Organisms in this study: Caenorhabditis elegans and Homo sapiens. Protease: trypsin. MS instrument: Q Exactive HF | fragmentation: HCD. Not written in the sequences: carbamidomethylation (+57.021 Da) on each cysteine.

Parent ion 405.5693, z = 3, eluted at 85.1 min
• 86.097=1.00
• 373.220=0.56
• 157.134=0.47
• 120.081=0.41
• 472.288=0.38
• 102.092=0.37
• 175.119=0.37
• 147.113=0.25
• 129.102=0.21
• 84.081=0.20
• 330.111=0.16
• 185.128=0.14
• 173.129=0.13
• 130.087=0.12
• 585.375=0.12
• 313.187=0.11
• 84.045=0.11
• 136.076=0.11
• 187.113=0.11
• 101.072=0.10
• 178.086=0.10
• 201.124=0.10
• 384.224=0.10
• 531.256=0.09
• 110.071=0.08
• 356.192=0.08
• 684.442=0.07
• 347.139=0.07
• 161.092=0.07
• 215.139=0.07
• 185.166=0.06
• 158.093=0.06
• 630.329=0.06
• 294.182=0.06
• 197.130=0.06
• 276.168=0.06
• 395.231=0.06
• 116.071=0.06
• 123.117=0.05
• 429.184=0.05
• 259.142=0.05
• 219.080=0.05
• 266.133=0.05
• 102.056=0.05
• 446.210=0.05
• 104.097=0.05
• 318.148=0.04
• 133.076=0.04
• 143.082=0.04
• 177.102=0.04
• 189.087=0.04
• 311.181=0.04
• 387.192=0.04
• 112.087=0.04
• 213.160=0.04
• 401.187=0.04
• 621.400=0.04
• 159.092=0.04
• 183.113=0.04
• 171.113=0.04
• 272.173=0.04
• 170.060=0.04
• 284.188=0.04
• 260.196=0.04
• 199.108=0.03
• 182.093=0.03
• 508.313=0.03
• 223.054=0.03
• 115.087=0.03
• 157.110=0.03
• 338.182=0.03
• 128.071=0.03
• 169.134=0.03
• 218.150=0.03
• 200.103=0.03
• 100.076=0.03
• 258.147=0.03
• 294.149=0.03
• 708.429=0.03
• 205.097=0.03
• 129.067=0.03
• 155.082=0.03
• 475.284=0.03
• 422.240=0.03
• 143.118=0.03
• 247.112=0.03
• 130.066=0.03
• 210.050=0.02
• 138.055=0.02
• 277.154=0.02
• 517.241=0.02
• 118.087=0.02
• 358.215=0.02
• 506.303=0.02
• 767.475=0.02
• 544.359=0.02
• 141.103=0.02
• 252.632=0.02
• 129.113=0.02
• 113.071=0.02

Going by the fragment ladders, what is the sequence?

Precursor neutral mass is 1213.686 Da (m/z 405.5693, charge state 3+).

Reading from the C-terminal end, the y series starts at water plus a proton (19.018):
y1 175.119: +156.101 = R
y2 276.168: +101.049 = T
y3 373.220: +97.052 = P
y4 472.288: +99.068 = V
y5 585.375: +113.087 = L/I
y6 684.442: +99.067 = V
What is left from the last y ion to MH+: 530.25 = a gap, not read here

b ladder (N-terminus first), start = proton (1.007):
b2 185.128: +184.121 = a gap, perhaps A + L/I
b3 313.187: +128.059 = Q
b4 384.224: +71.037 = A
b5 531.256: +147.032 = M(+15.99)
b6 630.329: +99.073 = V

Sequence with mass gaps: [184.121 Da]QAM[Oxidation]VLVPTR. I and L are not distinguished.

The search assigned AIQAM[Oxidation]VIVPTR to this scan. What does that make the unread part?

AI accounts for the 184.121 gap (calc. 184.121).
Whole peptide: calculated 1213.685 Da, measured 1213.686.

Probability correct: 0.99
Ion assignments:
  175.12 y1 +R
  276.17 y2 +T
  373.22 y3 +P
  187.11 y3(2+)
  472.29 y4 +V
  585.38 y5 +I
  684.44 y6 +V
  185.13 b2 +AI
  313.19 b3 +Q
  384.22 b4 +A
  531.26 b5 +M[Oxidation]
  630.33 b6 +V
  157.11 y1-H2O
  158.09 y1-NH3
  259.14 y2-NH3
  356.19 y3-NH3
  284.19 y5-H2O(2+)
  767.48 y7-CH4SO
  157.13 a2
  169.13 int(VP-CO)
  171.11 int(PT-CO)
  185.17 int(VI-CO)
  197.13 int(VP)
  199.11 int(PT)
  200.10 int(QA)
  213.16 int(VI)
  219.08 int(AM[Oxidation])
  247.11 int(M[Oxidation]V)
  318.15 int(AM[Oxidation]V)
  347.14 int(QAM[Oxidation])
  446.21 int(QAM[Oxidation]V)
  84.05 imm(Q-NH3)
  86.10 imm(L/I)
  101.07 imm(Q)
  112.09 imm(R-NH3)
  129.11 imm(R)